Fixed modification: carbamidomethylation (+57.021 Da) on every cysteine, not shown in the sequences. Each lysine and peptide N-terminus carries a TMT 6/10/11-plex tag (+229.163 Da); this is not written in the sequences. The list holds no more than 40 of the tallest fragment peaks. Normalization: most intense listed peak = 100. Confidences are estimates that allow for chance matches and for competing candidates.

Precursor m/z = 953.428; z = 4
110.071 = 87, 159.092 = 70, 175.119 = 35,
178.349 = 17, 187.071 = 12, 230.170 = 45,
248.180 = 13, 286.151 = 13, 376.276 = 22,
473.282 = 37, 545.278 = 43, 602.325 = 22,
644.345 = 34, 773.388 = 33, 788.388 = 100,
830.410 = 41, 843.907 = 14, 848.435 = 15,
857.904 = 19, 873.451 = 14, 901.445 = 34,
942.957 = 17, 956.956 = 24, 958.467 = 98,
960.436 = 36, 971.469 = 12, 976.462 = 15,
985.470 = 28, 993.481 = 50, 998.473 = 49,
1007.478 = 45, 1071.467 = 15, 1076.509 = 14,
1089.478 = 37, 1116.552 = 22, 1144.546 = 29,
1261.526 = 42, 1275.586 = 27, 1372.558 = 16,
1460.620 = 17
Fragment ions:
788.388,y(7)
958.467,b(8)
110.071,imm. H
159.092,imm. W
998.473,b(17)-H2O++
230.170,cleaved tag
1007.478,b(17)++
545.278,b(3)
1261.526,y(12)
830.410,b(6)
1089.478,y(10)
473.282,y(4)
960.436,y(9)
175.119,y(1)
901.445,b(7)
644.345,b(4)
773.388,b(5)
1144.546,b(9)
1275.586,b(10)
956.956,b(16)++
602.325,y(5)
1116.552,a(9)
857.904,b(14)++
1460.620,y(14)
1372.558,y(13)-NH3
1071.467,y(10)-H2O
873.451,a(7)
286.151,y(2)-NH3
187.071,int EG
Peptide matches:
* GEEVEGAGWMPGREPTTHAEAQGDEGDGEEGLQR (0.99)
Molecular formula: C154[13C]4H241N46[15N]O61S; Monoisotopic mass: 3809.7026 Da; Share of listed intensity explained: 83%; Bond coverage: 19 of 33; Species: Homo sapiens; Precursor neutral mass: 3809.683 Da

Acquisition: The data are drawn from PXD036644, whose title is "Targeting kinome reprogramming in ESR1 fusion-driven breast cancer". The study covers Homo sapiens and Mus musculus. Sample conditions: material: patient-derived xenograft tumor; clinical group: ER-positive breast cancer; fraction: 04. Digestion protease: trypsin. Run on LTQ Orbitrap, fragmented with HCD.